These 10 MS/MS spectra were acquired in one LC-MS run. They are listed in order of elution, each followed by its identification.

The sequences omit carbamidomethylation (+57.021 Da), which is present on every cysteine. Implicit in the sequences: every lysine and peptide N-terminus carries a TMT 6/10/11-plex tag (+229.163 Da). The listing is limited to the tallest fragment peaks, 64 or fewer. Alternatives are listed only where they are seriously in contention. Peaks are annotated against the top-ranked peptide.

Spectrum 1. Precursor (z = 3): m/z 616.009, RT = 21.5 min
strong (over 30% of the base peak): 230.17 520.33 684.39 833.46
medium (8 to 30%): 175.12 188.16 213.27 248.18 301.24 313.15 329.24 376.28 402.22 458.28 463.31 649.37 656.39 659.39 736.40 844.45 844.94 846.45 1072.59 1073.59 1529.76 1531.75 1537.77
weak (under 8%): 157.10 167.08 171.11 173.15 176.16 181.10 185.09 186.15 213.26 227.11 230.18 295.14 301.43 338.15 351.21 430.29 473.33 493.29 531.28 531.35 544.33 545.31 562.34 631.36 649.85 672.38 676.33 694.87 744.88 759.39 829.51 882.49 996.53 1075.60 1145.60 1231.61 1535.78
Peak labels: 230.17 (whole tag), 295.14 (internal PTN-H2O), 301.24 (a1), 313.15 (internal PTN), 329.24 (b1), 351.21 (b4(2+)), 376.28 (y1), 430.29 (a2), 458.28 (b2), 463.31 (y2), 520.33 (y3), 545.31 (b3), 631.36 (y4-H2O), 649.37 (y4), 684.39 (b4-NH3), 694.87 (y11(2+)), 736.40 (y5), 759.39 (y12(2+)), 833.46 (y6), 882.49 (b6-NH3), 996.53 (b7-NH3), 1145.60 (y9)
ID: VESRPTNPSEGSK (high, 99%)
Share of listed intensity explained: 56%

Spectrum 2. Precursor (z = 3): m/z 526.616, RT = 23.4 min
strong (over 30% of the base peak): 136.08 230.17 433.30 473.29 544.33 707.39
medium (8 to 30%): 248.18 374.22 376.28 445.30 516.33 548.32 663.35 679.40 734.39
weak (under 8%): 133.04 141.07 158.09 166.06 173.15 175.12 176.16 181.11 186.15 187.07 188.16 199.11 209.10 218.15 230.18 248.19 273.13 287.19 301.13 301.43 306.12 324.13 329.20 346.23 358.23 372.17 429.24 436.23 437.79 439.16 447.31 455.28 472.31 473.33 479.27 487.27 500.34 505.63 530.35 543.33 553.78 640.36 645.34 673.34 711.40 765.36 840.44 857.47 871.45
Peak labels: 136.08 (Imm-Y), 181.11 (internal HA-CO), 187.07 (internal AD), 209.10 (internal HA), 230.17 (whole tag), 273.13 (internal YH-CO), 287.19 (b1), 301.13 (internal YH), 324.13 (internal HAD), 346.23 (a2), 372.17 (internal AYH), 374.22 (b2), 376.28 (y1), 433.30 (y2), 436.23 (y6(2+)), 439.16 (internal HADD), 445.30 (a3), 455.28 (b3-H2O), 473.29 (b3), 516.33 (a4), 544.33 (b4), 548.32 (y3), 645.34 (y4-H2O), 663.35 (y4), 679.40 (a5), 707.39 (b5), 734.39 (y5), 871.45 (y6)
ID: GSVAYHADDGK (high, 99%)
Share of listed intensity explained: 82%

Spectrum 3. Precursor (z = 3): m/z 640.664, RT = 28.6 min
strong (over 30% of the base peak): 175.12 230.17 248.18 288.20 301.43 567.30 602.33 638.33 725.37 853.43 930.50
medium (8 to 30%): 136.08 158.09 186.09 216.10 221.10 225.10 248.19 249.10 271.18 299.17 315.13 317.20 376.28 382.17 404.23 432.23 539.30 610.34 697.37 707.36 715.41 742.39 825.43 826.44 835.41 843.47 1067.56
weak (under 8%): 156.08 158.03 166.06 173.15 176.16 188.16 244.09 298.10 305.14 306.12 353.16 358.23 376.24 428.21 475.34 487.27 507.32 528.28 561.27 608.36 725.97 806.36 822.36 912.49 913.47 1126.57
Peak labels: 136.08 (Imm-Y), 158.09 (y1-NH3), 175.12 (y1), 186.09 (internal GQ), 216.10 (internal SQ), 225.10 (internal HS), 230.17 (whole tag), 271.18 (y2-NH3), 288.20 (y2), 299.17 (internal QLG), 315.13 (internal GQE), 317.20 (b1), 353.16 (internal SQH), 376.24 (a2), 404.23 (b2), 428.21 (internal LGQE), 528.28 (y4-NH3), 539.30 (a3), 567.30 (b3), 602.33 (y5), 610.34 (a4), 638.33 (b4), 697.37 (a5), 707.36 (b5-H2O), 715.41 (y6), 725.37 (b5), 825.43 (a6), 826.44 (y7-NH3), 835.41 (b6-H2O), 843.47 (y7), 853.43 (b6), 912.49 (y8-H2O), 913.47 (y8-NH3), 930.50 (y8), 1067.56 (y9)
ID: SSYASQHSQLGQELR (high, 99%)
Share of listed intensity explained: 71%

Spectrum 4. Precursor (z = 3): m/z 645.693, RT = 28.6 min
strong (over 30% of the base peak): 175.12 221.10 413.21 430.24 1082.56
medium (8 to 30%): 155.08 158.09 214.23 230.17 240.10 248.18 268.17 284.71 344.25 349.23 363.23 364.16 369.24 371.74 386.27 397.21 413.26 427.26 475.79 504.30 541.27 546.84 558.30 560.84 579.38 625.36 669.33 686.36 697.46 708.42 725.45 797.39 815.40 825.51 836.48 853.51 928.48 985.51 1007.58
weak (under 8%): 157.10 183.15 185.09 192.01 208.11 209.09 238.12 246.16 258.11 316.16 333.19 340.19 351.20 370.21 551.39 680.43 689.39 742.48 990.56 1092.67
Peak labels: 155.08 (internal PG), 157.10 (internal PS-CO), 158.09 (y1-NH3), 175.12 (y1), 185.09 (internal PS), 230.17 (whole tag), 240.10 (internal EQ-H2O), 246.16 (y2), 258.11 (internal EQ), 268.17 (internal PGL), 316.16 (y3-NH3), 333.19 (y3), 340.19 (internal PLE), 363.23 (b4(2+)), 386.27 (b1), 397.21 (internal PGLE), 413.21 (y4-NH3), 427.26 (b5(2+)), 430.24 (y4), 475.79 (b6(2+)), 504.30 (b7(2+)), 541.27 (y5-NH3), 558.30 (y5), 560.84 (b8(2+)), 579.38 (b3-NH3), 625.36 (b9(2+)), 669.33 (y6-NH3), 686.36 (y6), 689.39 (b10(2+)), 697.46 (a4), 708.42 (b4-NH3), 725.45 (b4), 797.39 (y7-H2O), 815.40 (y7), 825.51 (a5), 836.48 (b5-NH3), 853.51 (b5), 928.48 (y8), 985.51 (y9), 990.56 (b7-NH3), 1007.58 (b7), 1082.56 (y10)
ID: RPLEQPGLEQQPSAR (high, 99%)
Share of listed intensity explained: 68%

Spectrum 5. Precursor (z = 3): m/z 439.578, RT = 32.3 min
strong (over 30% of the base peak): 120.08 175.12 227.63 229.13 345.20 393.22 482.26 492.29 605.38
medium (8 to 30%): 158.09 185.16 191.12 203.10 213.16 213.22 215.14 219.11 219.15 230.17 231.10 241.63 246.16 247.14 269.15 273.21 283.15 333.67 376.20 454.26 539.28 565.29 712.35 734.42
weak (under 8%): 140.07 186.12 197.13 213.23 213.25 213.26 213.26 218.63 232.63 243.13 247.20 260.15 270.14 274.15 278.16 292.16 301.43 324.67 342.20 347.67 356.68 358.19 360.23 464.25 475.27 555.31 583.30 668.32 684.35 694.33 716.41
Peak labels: 120.08 (Imm-F), 158.09 (y1-NH3), 175.12 (y1), 185.16 (internal IV-CO), 191.12 (internal FA-CO), 203.10 (internal TE-CO), 213.16 (internal IV), 215.14 (internal EI-CO), 219.11 (internal FA), 219.15 (internal VF-CO), 229.13 (y2-NH3), 230.17 (whole tag), 231.10 (internal TE), 232.63 (b2-H2O(2+)), 241.63 (b2(2+)), 243.13 (internal EI), 246.16 (y2), 247.14 (internal VF), 283.15 (b3-H2O(2+)), 292.16 (b3(2+)), 342.20 (internal EIV), 345.20 (b1), 347.67 (b4-H2O(2+)), 356.68 (b4(2+)), 360.23 (internal IVF), 376.20 (y3-NH3), 393.22 (y3), 454.26 (a2), 464.25 (b2-H2O), 475.27 (y4-NH3), 482.26 (b2), 492.29 (y4), 555.31 (a3), 565.29 (b3-H2O), 583.30 (b3), 605.38 (y5), 684.35 (a4), 694.33 (b4-H2O), 712.35 (b4), 716.41 (y6-H2O), 734.42 (y6)
ID: DHTEIVFAR (high, 99%)
Share of listed intensity explained: 79%

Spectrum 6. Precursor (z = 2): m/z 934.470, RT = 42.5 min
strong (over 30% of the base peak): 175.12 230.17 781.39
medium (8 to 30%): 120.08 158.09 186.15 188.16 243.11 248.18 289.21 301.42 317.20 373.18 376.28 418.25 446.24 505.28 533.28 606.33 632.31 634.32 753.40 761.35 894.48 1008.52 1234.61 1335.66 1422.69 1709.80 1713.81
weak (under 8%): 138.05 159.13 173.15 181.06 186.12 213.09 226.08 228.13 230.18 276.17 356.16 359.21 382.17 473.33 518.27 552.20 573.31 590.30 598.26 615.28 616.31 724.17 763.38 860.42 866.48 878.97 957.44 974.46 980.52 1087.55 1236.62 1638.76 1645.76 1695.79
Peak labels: 120.08 (Imm-F), 158.09 (y1-NH3), 175.12 (y1), 228.13 (internal LN), 230.17 (whole tag), 243.11 (internal NQ), 276.17 (y2), 289.21 (a1), 317.20 (b1), 373.18 (y3-NH3), 418.25 (a2), 446.24 (b2), 505.28 (a3), 518.27 (y4), 533.28 (b3), 606.33 (a4), 615.28 (y5-NH3), 616.31 (b4-H2O), 632.31 (y5), 634.32 (b4), 753.40 (a5), 761.35 (y6), 763.38 (b5-H2O), 781.39 (b5), 860.42 (y7), 866.48 (a6), 894.48 (b6), 957.44 (y8-NH3), 974.46 (y8), 980.52 (a7), 1008.52 (b7), 1087.55 (y9), 1234.61 (y10), 1236.62 (b9), 1335.66 (y11), 1422.69 (y12)
ID: SESTFLNVENQNTR (high, 99%)
Share of listed intensity explained: 74%

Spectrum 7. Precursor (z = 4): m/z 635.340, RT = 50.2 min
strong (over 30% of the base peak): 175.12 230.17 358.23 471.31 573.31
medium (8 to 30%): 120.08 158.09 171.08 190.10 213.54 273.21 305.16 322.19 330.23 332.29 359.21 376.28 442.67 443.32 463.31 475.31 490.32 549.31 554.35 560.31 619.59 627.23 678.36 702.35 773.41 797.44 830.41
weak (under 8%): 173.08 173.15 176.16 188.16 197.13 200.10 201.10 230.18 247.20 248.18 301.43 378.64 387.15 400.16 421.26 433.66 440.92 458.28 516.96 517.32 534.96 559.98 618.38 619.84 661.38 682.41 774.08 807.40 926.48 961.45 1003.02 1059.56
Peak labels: 120.08 (Imm-F), 158.09 (y1-NH3), 175.12 (y1), 230.17 (whole tag), 305.16 (y2-NH3), 322.19 (y2), 330.23 (a1), 358.23 (b1), 387.15 (internal EEQ), 421.26 (y3), 440.92 (y8(3+)), 443.32 (a2), 471.31 (b2), 516.96 (y10(3+)), 549.31 (y4), 554.35 (b3-CH4SO), 559.98 (y11(3+)), 678.36 (y5), 682.41 (b4-CH4SO), 797.44 (b5-CH4SO), 807.40 (y6), 926.48 (b6-CH4SO)
ID: QLM(ox)QDELDRKEEQVFR (high, 99%)
Share of listed intensity explained: 52%

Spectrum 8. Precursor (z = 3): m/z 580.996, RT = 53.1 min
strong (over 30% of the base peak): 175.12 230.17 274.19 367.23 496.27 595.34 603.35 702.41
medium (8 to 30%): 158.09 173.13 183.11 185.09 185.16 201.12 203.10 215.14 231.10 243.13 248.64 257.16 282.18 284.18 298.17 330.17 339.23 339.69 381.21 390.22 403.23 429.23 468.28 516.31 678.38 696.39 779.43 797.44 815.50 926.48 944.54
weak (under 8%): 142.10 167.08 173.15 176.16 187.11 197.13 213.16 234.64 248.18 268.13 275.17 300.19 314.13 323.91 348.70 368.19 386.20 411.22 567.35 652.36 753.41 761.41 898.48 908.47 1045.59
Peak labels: 158.09 (y1-NH3), 173.13 (internal VT-CO), 175.12 (y1), 183.11 (internal VT-H2O), 185.09 (internal TT-H2O), 185.16 (internal IV-CO), 187.11 (internal VS), 201.12 (internal VT), 203.10 (internal TT), 213.16 (internal IV), 215.14 (internal EI-CO), 230.17 (whole tag), 231.10 (internal TE), 243.13 (internal EI), 248.64 (b2(2+)), 257.16 (y2-NH3), 274.19 (y2), 282.18 (internal IVS-H2O), 298.17 (b3(2+)), 300.19 (internal IVS), 330.17 (internal EVT), 339.23 (a1), 339.69 (b4-H2O(2+)), 348.70 (b4(2+)), 367.23 (b1), 386.20 (y3-NH3), 390.22 (b5-H2O(2+)), 403.23 (y3), 429.23 (internal EIVS), 468.28 (a2), 496.27 (b2), 516.31 (y4), 567.35 (a3), 595.34 (b3), 603.35 (y5), 678.38 (b4-H2O), 696.39 (b4), 702.41 (y6), 779.43 (b5-H2O), 797.44 (b5), 815.50 (y7), 898.48 (a6), 908.47 (b6-H2O), 926.48 (b6), 944.54 (y8), 1045.59 (y9)
ID: HEVTTEIVSLEVR (high, 99%)
Share of listed intensity explained: 88%

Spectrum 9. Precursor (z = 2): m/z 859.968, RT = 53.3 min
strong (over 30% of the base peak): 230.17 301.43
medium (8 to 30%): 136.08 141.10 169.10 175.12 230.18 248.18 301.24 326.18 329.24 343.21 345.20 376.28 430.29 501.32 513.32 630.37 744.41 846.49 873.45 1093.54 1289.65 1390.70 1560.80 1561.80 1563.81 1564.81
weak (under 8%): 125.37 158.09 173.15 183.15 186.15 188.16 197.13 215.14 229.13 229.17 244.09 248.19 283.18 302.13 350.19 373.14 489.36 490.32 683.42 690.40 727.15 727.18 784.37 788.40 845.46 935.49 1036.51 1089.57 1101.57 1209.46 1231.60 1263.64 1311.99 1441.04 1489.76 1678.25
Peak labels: 136.08 (Imm-Y), 141.10 (internal PA-CO), 158.09 (y1-NH3), 169.10 (internal PA), 175.12 (y1), 229.13 (y2-NH3), 230.17 (whole tag), 244.09 (internal EN), 301.24 (a1), 302.13 (internal TAE), 326.18 (y3-NH3), 329.24 (b1), 343.21 (y3), 373.14 (internal ENE), 430.29 (b2), 501.32 (b3), 513.32 (y5), 630.37 (b4), 683.42 (y7), 744.41 (b5), 845.46 (a6), 846.49 (y8), 873.45 (b6), 1036.51 (b7), 1089.57 (y10), 1093.54 (b8), 1263.64 (b10), 1289.65 (y12), 1390.70 (y13)
ID: VTAENEYGIGLPAR (high, 99%)
Share of listed intensity explained: 62%

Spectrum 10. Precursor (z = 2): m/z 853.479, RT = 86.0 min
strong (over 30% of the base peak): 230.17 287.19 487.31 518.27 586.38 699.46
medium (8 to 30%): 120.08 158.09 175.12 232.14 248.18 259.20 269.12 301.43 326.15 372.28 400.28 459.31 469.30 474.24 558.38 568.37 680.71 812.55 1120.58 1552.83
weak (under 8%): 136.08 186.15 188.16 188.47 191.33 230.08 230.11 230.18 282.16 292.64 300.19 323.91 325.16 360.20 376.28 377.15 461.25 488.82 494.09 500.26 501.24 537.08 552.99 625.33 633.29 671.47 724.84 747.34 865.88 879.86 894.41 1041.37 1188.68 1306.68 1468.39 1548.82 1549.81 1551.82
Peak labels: 120.08 (Imm-F), 158.09 (y1-NH3), 175.12 (y1), 230.08 (internal ND), 230.11 (internal TQ), 230.17 (whole tag), 232.14 (y2), 259.20 (a1), 287.19 (b1), 300.19 (internal LSV), 360.20 (y3), 372.28 (a2), 377.15 (internal FND), 400.28 (b2), 459.31 (a3), 461.25 (y4), 469.30 (b3-H2O), 487.31 (b3), 500.26 (y5-H2O), 501.24 (y5-NH3), 518.27 (y5), 558.38 (a4), 568.37 (b4-H2O), 586.38 (b4), 633.29 (y6), 671.47 (a5), 699.46 (b5), 747.34 (y7), 812.55 (b6), 894.41 (y8), 1120.58 (y10), 1188.68 (b9), 1306.68 (y12)
ID: GLSVLLFNDGTQGR (high, 99%)
Share of listed intensity explained: 78%

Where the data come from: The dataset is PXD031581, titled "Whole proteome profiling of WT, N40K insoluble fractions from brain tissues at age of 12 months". Origin (species): Mus musculus. Hippocampus extracted with RIPA; insoluble pellet in 8 M urea/2% SDS, in-gel digestion, TMT labeling, basic pH RP-HPLC into 80 fractions, 2.5 h C18 nanoLC gradient, Q Exactive HF data-dependent MS/MS. Cleavage enzyme: trypsin. Mass spectrometer Q Exactive HF, fragmentation HCD.